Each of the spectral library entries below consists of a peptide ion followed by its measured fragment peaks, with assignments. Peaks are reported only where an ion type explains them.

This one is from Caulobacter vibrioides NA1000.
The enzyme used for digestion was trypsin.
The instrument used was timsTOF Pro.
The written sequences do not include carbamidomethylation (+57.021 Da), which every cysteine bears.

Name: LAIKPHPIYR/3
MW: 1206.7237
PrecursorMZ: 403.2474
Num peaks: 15
207.1227 16 internal PH-CO
235.1162 122 internal PH
321.1552 54 y2-NH3+
338.1796 105 y2+
363.2126 42 internal KPH
434.2378 38 y3-NH3+
451.2645 146 y3+
476.2953 14 internal IKPH
523.3522 16 b5+
530.3087 25 y4-H2O+
531.2900 127 y4-NH3+
548.3170 999 y4+
685.3764 182 y5+
782.4291 817 y6+
910.5250 186 y7+
ID confidence: confident, 99%